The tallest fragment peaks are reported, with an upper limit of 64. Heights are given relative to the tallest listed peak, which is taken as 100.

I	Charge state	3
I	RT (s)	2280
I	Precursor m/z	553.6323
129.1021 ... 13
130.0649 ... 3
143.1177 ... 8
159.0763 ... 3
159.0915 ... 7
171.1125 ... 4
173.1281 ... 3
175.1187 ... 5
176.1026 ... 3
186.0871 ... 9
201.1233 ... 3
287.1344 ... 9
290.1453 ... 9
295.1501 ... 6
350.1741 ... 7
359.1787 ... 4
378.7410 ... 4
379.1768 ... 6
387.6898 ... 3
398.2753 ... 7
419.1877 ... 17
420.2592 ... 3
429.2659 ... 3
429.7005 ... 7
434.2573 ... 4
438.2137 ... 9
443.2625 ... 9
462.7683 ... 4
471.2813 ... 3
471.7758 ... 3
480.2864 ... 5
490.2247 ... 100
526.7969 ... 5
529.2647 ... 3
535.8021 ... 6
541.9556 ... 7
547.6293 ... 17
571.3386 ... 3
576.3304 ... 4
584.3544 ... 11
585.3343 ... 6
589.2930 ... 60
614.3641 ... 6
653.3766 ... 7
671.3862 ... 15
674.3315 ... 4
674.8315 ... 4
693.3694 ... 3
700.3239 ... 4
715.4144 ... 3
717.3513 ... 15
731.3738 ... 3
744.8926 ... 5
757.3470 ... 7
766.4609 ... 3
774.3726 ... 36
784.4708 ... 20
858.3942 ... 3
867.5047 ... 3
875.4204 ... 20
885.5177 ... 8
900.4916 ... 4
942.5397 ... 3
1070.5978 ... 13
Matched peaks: y4 = 490.2247; y5 = 589.2930; y7 = 774.3726; b7 = 784.4708; y8 = 875.4204; parent-H2O(3+) = 547.6293; y3 = 419.1877; y6 = 717.3513; b6 = 671.3862; b10 = 1070.5978; b5 = 584.3544; y2 = 290.1453; b8(2+) = 443.2625; y8(2+) = 438.2137; int GQ = 186.0871; int TGQ = 287.1344; b8 = 885.5177; a2 = 143.1177; b4 = 398.2753; y6-H2O(2+) = 350.1741; y7-NH3 = 757.3470; Imm-W = 159.0915; b6-H2O = 653.3766; y8-NH3(2+) = 429.7005; b11(2+) = 585.3343; y5(2+) = 295.1501; y7-NH3(2+) = 379.1768; b10(2+) = 535.8021; b10-H2O(2+) = 526.7969; y1 = 175.1187; y13(2+) = 744.8926; b2 = 171.1125; y6-NH3 = 700.3239; b9-H2O(2+) = 462.7683; b11-H2O(2+) = 576.3304; y6(2+) = 359.1787; b8-H2O(2+) = 434.2573; b7-H2O = 766.4609; y7(2+) = 387.6898; b9 = 942.5397; b9(2+) = 471.7758; int TG = 159.0763; int SL = 201.1233; b8-H2O = 867.5047; y8-NH3 = 858.3942; int SL-CO = 173.1281; y10-H2O(2+) = 529.2647
Rank 1: GIKVWSLTGQVAEDR
How sure: confident
Could also be: none
Calculated mass: 1657.8788 Da
Precursor mass error: -2.2 ppm
Intensity explained: 88%
Bonds covered: 12 of 14
Residues whose order the peaks leave open: G1-I2, K3-V4

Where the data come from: The sample: run type: standard. The fragmentation method was HCD. No biological sample was used; the peptides were synthesised.